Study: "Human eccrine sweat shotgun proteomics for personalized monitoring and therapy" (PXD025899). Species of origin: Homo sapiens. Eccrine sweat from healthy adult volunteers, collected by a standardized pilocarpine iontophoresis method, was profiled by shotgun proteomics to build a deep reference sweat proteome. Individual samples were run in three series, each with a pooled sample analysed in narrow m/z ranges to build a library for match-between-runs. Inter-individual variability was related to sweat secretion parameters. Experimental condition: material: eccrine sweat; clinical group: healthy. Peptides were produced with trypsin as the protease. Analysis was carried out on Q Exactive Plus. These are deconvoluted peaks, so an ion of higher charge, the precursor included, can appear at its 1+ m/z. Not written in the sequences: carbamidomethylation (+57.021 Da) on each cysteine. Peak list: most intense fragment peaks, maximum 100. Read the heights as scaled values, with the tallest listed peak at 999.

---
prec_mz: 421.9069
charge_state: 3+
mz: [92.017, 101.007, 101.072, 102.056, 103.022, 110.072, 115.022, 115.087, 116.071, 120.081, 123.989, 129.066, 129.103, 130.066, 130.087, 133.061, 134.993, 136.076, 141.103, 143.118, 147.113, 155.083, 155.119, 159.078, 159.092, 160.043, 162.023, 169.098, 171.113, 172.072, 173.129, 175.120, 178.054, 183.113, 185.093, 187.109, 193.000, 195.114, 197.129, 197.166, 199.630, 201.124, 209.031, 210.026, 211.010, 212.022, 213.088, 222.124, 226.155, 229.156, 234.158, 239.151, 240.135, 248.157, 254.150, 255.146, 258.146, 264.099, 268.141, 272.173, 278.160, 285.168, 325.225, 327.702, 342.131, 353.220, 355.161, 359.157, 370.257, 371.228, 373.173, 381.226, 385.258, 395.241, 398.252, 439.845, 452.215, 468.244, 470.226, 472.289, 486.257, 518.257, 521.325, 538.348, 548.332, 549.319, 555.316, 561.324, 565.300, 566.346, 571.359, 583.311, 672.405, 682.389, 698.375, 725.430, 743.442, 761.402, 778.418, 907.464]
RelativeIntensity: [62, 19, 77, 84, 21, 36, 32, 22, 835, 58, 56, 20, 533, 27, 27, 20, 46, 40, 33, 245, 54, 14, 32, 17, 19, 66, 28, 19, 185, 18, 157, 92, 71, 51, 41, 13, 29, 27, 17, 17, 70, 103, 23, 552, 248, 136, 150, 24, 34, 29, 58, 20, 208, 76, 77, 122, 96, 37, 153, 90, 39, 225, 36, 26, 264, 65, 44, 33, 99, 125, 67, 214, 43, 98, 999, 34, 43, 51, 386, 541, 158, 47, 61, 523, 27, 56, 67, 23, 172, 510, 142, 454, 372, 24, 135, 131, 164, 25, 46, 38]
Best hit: QRLPAPDEKIP
Confidence: 0.99
Mods: none; Precursor error: +0.5 ppm; Matched intensity: 48%; Backbone bonds with an ion: 8 of 10; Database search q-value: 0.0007; Source protein: Glycogen phosphorylase, muscle form (PYGM, P00489); Residues: 833-843; Taxon: Oryctolagus cuniculus; Observed mass: 1262.699 Da
Peaks accounted for: 116.07 is y(1) +P; 229.16 is y(2) +I; 698.38 is y(6); 285.17 is b(2) +QR; 398.25 is b(3) +L; 199.63 is b(3)++; 248.16 is b(4)++ +P; 566.35 is b(5) +A; 778.42 is b(7) +PD; 907.46 is b(8) +E; 583.31 is y(5)-H2O; 268.14 is b(2)-NH3; 381.23 is b(3)-NH3; 239.15 is b(4)-H2O++; 548.33 is b(5)-H2O; 549.32 is b(5)-NH3; 761.40 is b(7)-NH3; 101.07 is a(1); 370.26 is a(3); 538.35 is a(5); 342.13 is PDE internal; 353.22 is EKI-H2O internal; 355.16 is DEK-H2O internal; 371.23 is EKI internal; 373.17 is DEK internal; 470.23 is PDEK internal; 486.26 is DEKI internal; 102.06 is immonium E